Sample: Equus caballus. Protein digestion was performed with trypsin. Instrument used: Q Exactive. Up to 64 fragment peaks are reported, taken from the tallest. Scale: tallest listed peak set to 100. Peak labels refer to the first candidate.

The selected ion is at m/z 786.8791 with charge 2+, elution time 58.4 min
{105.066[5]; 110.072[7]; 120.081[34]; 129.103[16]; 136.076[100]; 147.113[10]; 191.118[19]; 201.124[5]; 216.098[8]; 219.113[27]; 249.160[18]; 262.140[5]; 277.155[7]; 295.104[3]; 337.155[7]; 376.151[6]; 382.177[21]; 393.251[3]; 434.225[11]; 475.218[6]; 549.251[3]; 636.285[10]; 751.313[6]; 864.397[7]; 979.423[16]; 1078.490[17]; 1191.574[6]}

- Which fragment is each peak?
  147.113,y1 +K
262.140,y2 +D
434.225,y4 +TA
549.251,y5 +D
636.285,y6 +S
751.313,y7 +D
864.397,y8 +L
979.423,y9 +D
1078.490,y10 +V
1191.574,y11 +I
219.113,b2 +FA
382.177,b3 +Y
129.103,y1-H2O
191.118,a2
249.160,int(YI-CO)
277.155,int(YI)
120.081,imm. F
136.076,imm. Y

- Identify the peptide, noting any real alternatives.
  FAYIVDLDSDTADK
How sure: 99%

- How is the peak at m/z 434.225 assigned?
  mz=434.225; ion=y4; description=the last 4 residues (TADK), charge 1+

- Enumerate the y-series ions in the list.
  y1, y2, y4, y5, y6, y7, y8, y9, y10 and y11.